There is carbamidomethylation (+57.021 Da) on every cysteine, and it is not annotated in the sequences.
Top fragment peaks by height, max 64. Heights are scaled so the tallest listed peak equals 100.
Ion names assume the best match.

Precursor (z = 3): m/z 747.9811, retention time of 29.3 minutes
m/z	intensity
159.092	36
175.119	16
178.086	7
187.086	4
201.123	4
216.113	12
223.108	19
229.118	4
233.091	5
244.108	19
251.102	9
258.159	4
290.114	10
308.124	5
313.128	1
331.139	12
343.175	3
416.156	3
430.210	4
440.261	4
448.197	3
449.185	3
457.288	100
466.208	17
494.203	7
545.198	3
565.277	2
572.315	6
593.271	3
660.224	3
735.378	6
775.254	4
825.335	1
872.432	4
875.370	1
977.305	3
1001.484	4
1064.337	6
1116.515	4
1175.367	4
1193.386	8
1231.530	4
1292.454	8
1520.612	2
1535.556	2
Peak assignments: 175.119 (y1 +R); 457.288 (y4 +PGK); 572.315 (y5 +D); 735.378 (y6 +Y); 872.432 (y7 +H); 1001.484 (y8 +E); 1116.515 (y9 +D); 1231.530 (y10 +N(deam)); 1520.612 (y13 +SSD); 825.335 (y14^2 +E); 251.102 (b2 +YS); 308.124 (b3 +G); 494.203 (b4 +W); 593.271 (b5 +V); 440.261 (y4-17); 233.091 (b2-18); 290.114 (b3-18); 223.108 (a2); 466.208 (a4); 565.277 (a5); 201.123 (internal VE-28); 216.113 (internal GW-28); 229.118 (internal VE); 244.108 (internal GW); 313.128 (internal SGW-18); 331.139 (internal SGW); 343.175 (internal GWV); 416.156 (internal HYD); 430.210 (internal SGWV); 545.198 (internal DEHY); 159.092 (imm. W)
Peptide candidates:
1. YSGWVESSDN(deam)DEHYDPGKR (confident)
Modified residues: deamidation on N10
Calculated monoisotopic mass: 2240.9247 Da
Mass error: -1.4 ppm
Protein: Protease 7 (ompT, P09169)
Neutral mass: 2240.921 Da
Order taken from the database: Y1-S2, S7-D9, P16-K18

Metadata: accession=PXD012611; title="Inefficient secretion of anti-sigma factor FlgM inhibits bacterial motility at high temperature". The sample analysed here came from Escherichia coli. Experimental condition: run type: fraction series; material: cells; pool: peptides of all growth temperatures (37°C and 42°C); extract: high pH reversed-phase peptide fraction. The proteins underwent trypsin digestion. MS/MS acquired on Q Exactive.